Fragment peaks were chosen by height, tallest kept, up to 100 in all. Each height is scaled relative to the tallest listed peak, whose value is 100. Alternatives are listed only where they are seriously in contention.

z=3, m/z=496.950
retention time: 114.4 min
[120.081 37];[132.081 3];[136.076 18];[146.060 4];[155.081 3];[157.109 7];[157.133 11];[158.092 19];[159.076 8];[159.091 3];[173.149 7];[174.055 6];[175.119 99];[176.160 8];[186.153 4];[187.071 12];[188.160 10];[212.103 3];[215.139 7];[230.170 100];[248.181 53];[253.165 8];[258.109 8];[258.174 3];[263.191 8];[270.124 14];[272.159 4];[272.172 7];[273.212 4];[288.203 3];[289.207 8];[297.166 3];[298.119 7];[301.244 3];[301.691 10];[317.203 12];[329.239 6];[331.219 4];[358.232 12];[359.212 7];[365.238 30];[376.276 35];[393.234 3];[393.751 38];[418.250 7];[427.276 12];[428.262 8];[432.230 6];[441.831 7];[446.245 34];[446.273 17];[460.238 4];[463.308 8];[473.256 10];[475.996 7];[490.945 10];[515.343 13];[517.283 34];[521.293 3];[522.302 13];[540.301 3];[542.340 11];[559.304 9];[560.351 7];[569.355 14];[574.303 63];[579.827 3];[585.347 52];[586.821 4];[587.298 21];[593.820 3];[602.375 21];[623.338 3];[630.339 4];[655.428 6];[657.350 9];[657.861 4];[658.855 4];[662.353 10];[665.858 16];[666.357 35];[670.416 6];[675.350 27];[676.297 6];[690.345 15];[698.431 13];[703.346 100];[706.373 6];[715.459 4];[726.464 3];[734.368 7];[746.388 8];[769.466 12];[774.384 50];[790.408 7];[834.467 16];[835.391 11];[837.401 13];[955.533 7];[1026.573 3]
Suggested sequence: (+229.16)-SEAGEALSALRR (99%)
Molecular formula: C59[13C]4H110N19[15N]O21; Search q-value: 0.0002; From protein: BICD family-like cargo adapter 2 (BICDL2, A1A5D9); Taxon: Homo sapiens
Peak annotations: 157.109 -> y1-H2O, 158.092 -> y1-NH3, 159.076 -> int SA, 175.119 -> y1, 187.071 -> int GE, 230.170 -> cleaved tag, 258.109 -> int EAG, 258.174 -> y4(2+), 272.159 -> int ALS, 289.207 -> a1, 301.691 -> y5(2+), 317.203 -> b1, 331.219 -> y2, 358.232 -> y6(2+), 393.751 -> y7(2+), 418.250 -> a2, 427.276 -> y3-NH3, 428.262 -> int SALR, 446.245 -> b2, 490.945 -> parent-H2O(3+), 515.343 -> y4, 517.283 -> b3, 522.302 -> y10(2+), 574.303 -> b4, 585.347 -> y5-NH3, 586.821 -> y11(2+), 602.375 -> y5, 657.861 -> b11(2+), 675.350 -> a5, 698.431 -> y6-NH3, 703.346 -> b5, 715.459 -> y6, 746.388 -> a6, 769.466 -> y7-NH3, 774.384 -> b6, 955.533 -> y9-NH3, 1026.573 -> y10-NH3

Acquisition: The sample derives from Homo sapiens. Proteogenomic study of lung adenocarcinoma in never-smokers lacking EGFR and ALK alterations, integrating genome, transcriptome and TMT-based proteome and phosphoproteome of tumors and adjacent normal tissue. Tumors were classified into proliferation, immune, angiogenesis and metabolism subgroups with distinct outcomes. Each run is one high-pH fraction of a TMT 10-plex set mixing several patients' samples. Recorded for this sample: material: lung tissue; clinical group: never-smoker lung adenocarcinoma without EGFR or ALK alteration; extract: tryptic peptides, high-pH reversed-phase fraction, global proteome; fraction: 10. The proteins had been digested by trypsin. MS instrument: Q Exactive | fragmentation: HCD.